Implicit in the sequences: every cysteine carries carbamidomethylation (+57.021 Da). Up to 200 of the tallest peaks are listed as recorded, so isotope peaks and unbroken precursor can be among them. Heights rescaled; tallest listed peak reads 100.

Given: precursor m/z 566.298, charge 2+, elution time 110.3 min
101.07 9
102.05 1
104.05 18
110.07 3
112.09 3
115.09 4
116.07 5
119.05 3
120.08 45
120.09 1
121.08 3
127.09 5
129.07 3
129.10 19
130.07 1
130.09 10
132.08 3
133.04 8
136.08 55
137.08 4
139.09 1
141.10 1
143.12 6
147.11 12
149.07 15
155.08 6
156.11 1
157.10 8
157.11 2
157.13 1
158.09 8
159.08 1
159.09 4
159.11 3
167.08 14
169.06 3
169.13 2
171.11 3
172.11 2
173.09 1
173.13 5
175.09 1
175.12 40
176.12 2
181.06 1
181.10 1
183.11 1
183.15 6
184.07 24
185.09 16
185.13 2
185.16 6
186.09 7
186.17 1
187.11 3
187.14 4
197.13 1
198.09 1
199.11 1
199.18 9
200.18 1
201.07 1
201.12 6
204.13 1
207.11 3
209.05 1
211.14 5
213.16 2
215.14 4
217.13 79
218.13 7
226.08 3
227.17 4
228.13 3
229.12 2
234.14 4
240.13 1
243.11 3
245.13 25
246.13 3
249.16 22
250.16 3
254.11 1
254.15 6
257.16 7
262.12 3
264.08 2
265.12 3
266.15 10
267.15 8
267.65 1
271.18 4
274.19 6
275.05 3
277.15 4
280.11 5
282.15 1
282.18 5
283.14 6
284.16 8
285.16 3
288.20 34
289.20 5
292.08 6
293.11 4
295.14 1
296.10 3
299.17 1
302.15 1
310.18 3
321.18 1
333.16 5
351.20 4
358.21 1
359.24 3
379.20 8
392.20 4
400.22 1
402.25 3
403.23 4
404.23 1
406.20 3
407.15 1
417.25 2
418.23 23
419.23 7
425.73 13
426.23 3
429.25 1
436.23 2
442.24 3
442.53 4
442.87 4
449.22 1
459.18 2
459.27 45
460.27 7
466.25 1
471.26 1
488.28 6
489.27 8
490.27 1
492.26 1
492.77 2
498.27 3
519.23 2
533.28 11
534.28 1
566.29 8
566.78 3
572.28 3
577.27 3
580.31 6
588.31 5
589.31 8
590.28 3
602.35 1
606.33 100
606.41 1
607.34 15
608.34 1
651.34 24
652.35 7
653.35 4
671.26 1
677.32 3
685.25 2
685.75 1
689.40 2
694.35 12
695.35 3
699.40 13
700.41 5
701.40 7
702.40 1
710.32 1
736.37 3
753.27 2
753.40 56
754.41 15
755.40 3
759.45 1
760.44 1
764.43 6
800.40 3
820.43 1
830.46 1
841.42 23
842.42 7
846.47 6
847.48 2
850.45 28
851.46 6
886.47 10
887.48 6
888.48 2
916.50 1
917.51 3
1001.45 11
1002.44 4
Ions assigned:
y1	175.12
y2	274.19
y3	402.25
y4	459.27
y5	606.33
y6	753.40
y7	850.45
y7²⁺	425.73
b2	169.06
b3	282.15
b4	379.20
y1-H2O	157.11
y1-NH3	158.09
y2-NH3	257.16
y4-NH3	442.24
y5-NH3	589.31
y6-NH3	736.37
b3-NH3	265.12
a3	254.15
a4	351.20
GQV internal	285.16
FGQ internal	333.16
IPF internal	358.21
PFF internal	392.20
PFFG internal	449.22
PFFGQ internal	577.27
imm Q	101.07
imm R-NH3	112.09
imm F	120.08
imm F M+1	121.08
y1 M+1	176.12
y7²⁺ M+1	426.23
y4 M+1	460.27
y5 M+1	607.34
y5 M+2	608.34
y6 M+1	754.41
y7 M+1	851.46
Plausible peptides: {"[Gln->pyro-Glu]-QGIPFFGQVR": "secure, 99%"}
Modifications: cyclisation to pyroglutamate on the N-terminus
Monoisotopic mass: 1130.5873 Da
Share of listed intensity explained: 34%
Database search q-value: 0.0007
Protein match: Alpha-2-macroglobulin (A2M, P01023)
Protein's organism: Homo sapiens
Observed mass: 1130.581 Da

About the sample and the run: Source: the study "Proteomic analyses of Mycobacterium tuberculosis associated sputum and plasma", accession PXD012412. Organisms in this study: Mycobacterium tuberculosis and Homo sapiens. Cleaved with trypsin. Mass spectrometer: Q Exactive. Fragmentation method: HCD.